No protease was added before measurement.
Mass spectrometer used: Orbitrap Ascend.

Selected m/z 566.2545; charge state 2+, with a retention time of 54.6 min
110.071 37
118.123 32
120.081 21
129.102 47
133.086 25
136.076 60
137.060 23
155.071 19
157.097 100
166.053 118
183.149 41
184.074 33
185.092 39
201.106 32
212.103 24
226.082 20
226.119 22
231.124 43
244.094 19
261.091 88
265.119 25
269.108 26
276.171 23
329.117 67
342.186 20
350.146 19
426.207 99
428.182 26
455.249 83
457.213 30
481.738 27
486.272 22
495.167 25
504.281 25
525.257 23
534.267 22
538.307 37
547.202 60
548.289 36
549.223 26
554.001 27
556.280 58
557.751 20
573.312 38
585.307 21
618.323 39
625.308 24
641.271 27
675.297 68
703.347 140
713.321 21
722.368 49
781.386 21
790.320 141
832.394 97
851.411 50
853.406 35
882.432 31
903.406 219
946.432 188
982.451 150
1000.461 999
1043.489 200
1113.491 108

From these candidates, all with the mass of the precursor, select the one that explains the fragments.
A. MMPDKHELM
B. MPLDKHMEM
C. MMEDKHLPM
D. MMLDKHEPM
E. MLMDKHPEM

Pick B, MPLDKHMEM. Tally of matched b and y ions: 2 for A, 11 for B, 2 for C, 2 for D and 3 for E.

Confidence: very high
Fragment assignments: 547.202 = y4; 675.297 = y5; 790.320 = y6; 903.406 = y7; 1000.461 = y8; 342.186 = b3; 457.213 = b4; 585.307 = b5; 722.368 = b6; 853.406 = b7; 982.451 = b8; 261.091 = y2-18; 201.106 = a2; 269.108 = HM internal; 110.071 = imm(H)
Probably co-isolated: SPNEFKVYM(+15.99)/2 at m/z 565.76, with 166.053 = y1; 185.092 = b2; 329.117 = y2; 428.182 = b4; 556.280 = y4; 703.347 = b6; 832.394 = y6; 946.432 = y7; 1043.489 = y8